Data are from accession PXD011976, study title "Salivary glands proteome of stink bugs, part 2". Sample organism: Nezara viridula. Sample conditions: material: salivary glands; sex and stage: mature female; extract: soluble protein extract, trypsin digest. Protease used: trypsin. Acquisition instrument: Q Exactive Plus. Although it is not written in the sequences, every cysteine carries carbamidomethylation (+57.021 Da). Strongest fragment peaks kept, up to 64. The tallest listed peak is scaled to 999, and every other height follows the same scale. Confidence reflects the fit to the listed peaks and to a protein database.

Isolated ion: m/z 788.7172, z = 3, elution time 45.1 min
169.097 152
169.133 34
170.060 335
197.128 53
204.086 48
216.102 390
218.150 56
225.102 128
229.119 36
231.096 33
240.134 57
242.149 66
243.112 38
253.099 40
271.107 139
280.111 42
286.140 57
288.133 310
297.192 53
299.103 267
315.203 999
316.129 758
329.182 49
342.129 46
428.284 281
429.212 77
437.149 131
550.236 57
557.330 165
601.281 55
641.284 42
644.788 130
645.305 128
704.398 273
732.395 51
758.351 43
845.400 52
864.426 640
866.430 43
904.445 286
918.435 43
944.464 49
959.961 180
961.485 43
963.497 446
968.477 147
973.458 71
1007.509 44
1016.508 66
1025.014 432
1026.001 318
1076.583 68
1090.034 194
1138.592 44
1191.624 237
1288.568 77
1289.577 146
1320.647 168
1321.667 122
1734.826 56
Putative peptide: WELQTEEKEDIVCFELPAK - very strong
Monoisotopic mass: 2363.1355 Da; Share of listed intensity explained: 64%; Cleavages seen: 12 of 18; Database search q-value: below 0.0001; Protein match: MD-2-related lipid-recognition domain-containing protein (NEZAVI_LOCUS4454, A0A9P0H4J3); Organism: Nezara viridula
Fragment ions:
169.097: int(PA)
218.150: y2
229.119: int(DI)
231.096: int(TE)
242.149: int(LQ)
288.133: a2
297.192: y3-18
315.203: y3
316.129: b2
428.284: y4
429.212: b3
437.149: int(CFE)
550.236: int(CFEL)
557.330: y5
644.788: b10^2
704.398: y6
845.400: y14-17^2
864.426: y7
904.445: y15^2
959.961: y16-17^2
963.497: y8
968.477: y16^2
1016.508: y17-17^2
1025.014: y17^2
1076.583: y9
1288.568: b10
1320.647: y11